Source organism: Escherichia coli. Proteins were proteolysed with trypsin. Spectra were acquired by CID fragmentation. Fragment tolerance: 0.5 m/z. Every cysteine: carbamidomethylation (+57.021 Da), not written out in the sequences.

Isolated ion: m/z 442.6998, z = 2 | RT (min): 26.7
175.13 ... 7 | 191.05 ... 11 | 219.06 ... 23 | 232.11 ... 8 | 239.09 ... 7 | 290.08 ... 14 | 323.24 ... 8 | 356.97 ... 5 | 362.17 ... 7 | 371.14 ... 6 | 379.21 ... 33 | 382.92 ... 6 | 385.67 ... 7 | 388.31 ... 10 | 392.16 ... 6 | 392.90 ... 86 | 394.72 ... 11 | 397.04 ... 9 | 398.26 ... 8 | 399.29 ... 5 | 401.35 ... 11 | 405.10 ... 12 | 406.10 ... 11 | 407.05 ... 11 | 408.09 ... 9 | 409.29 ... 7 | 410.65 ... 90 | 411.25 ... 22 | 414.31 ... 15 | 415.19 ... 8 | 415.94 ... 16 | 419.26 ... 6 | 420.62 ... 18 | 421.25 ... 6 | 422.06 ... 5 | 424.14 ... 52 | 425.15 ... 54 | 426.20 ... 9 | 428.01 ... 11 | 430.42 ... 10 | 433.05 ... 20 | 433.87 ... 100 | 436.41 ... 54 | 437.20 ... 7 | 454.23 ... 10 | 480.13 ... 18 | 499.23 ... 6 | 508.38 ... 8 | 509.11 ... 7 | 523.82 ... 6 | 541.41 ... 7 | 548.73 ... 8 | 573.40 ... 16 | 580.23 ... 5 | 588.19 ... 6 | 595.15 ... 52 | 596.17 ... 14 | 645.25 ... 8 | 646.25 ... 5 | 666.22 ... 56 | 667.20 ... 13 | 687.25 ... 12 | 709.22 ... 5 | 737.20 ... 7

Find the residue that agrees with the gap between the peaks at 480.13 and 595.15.
Gap: 115.02 | Match: aspartate (D) | Residue mass: 115.03

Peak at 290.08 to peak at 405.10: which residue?
gap=115.02; residue=aspartate (D); residue mass=115.03

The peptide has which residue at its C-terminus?
Arginine (R)

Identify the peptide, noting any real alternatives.
* M[Oxidation]AADTFGR | confident, 99%

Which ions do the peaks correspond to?
175.13 -> y1, 191.05 -> a2, 219.06 -> b2, 232.11 -> y2, 290.08 -> b3, 362.17 -> y3-NH3, 379.21 -> y3, 405.10 -> b4, 433.87 -> prec-H2O++, 480.13 -> y4, 595.15 -> y5, 596.17 -> y5 isotope, 666.22 -> y6, 667.20 -> y6 isotope

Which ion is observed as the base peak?
mz=433.87; ion=prec-H2O++; description=the whole peptide after loss of water

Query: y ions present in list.
y1, y2, y3, y4, y5 and y6.